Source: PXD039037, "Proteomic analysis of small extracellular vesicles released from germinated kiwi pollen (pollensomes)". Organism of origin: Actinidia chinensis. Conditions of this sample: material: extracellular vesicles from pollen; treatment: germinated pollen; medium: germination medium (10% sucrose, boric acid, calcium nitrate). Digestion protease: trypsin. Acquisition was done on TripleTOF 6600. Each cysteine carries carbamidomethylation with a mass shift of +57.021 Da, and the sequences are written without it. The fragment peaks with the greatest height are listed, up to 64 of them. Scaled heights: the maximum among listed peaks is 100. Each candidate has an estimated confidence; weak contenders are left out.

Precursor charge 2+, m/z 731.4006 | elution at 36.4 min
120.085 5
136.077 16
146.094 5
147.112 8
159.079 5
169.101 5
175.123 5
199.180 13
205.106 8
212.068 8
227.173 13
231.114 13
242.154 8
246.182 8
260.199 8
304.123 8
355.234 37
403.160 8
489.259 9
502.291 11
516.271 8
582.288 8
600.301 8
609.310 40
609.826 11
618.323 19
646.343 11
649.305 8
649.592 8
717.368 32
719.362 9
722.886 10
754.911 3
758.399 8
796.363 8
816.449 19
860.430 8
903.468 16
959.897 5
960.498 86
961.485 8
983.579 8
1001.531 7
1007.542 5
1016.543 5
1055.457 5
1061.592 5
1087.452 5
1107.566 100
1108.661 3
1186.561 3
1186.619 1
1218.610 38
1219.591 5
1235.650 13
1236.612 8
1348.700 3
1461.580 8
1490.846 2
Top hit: LLQFGSVDLQDVK - 0.99
PTMs: none
Molecular formula: C66H108N16O21
Organism: Actinidia chinensis
Residues the ladder does not order: D8-L9, Q10-D11
Fragment assignments:
ion	m/z
y1	147.112
y2	246.182
y4	489.259
y6	717.368
y7	816.449
y8	903.468
y9	960.498
y10	1107.566
y11	1235.650
y11²⁺	618.323
y12	1348.700
b2	227.173
b3	355.234
y11-NH3	1218.610
y11-H2O²⁺	609.310
a2	199.180
prec-NH3²⁺	722.886